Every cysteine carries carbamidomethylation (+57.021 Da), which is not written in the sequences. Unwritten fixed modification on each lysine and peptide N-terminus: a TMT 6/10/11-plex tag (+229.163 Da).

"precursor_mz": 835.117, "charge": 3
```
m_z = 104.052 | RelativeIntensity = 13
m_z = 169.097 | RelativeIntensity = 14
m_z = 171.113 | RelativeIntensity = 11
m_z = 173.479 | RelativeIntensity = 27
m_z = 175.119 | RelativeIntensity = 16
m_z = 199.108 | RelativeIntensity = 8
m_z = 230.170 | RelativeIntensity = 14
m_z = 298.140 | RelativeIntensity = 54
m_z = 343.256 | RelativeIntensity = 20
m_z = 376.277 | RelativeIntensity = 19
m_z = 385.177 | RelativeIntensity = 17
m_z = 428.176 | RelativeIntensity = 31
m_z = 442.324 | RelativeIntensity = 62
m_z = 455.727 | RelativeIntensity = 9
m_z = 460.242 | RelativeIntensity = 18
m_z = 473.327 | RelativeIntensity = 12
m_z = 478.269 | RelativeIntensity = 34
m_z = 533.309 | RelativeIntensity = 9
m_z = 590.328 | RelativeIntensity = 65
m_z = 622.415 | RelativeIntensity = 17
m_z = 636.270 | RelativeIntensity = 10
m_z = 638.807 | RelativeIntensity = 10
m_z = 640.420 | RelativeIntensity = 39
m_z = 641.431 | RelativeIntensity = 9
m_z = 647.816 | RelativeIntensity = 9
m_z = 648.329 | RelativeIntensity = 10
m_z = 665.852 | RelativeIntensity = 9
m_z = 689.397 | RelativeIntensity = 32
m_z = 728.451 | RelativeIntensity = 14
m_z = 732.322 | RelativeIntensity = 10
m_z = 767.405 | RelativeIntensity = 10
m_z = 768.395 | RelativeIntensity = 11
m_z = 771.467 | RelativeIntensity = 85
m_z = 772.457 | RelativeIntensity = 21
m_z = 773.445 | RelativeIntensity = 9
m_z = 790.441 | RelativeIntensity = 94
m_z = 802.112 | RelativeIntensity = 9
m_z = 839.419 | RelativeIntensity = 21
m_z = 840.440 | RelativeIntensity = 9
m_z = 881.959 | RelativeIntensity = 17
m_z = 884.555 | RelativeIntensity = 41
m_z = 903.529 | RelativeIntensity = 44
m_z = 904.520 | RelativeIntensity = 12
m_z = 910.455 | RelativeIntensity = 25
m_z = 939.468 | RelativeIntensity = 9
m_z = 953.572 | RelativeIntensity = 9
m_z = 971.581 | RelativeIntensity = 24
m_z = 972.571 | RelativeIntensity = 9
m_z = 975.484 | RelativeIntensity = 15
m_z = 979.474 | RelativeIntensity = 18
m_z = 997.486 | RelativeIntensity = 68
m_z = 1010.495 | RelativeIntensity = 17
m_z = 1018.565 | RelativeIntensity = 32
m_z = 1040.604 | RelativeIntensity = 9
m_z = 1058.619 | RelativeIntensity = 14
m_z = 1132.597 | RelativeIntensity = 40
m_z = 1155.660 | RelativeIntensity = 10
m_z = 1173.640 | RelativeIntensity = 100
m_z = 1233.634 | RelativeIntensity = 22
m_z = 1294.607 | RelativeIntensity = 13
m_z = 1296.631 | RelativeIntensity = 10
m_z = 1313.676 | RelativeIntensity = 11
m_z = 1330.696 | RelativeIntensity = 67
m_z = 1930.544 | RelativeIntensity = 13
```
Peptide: LVPTMLSSDPTNDITVGSASLR (0.99)
Modifications: only the fixed ones | Theoretical neutral mass: 2502.3202 Da | Bonds covered: 17 of 21 | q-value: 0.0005 | Protein match: Peptidase M11 gametolysin domain-containing protein (CHLRE_03g170850v5, A0A2K3DX32) | Observed mass: 2502.329 Da
Marked peaks: 104.05 -> immonium M; 171.11 -> internal PT-28; 175.12 -> y1; 199.11 -> internal PT; 230.17 -> intact tag; 343.26 -> b1; 428.18 -> internal DPTN; 442.32 -> b2; 533.31 -> y5; 590.33 -> y6; 622.42 -> b4-18; 640.42 -> b4; 665.85 -> y13^2; 689.40 -> y7; 771.47 -> b5; 790.44 -> y8; 884.56 -> b6; 903.53 -> y9; 953.57 -> b7-18; 971.58 -> b7; 1018.57 -> y10; 1040.60 -> b8-18; 1058.62 -> b8; 1132.60 -> y11; 1173.64 -> b9; 1233.63 -> y12; 1313.68 -> y13-17; 1330.70 -> y13

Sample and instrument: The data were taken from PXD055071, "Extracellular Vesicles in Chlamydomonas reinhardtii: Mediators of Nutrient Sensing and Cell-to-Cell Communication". Taxonomy: Chlamydomonas reinhardtii. Proteolytic enzyme: trypsin. Instrument and fragmentation method: Orbitrap Fusion, HCD.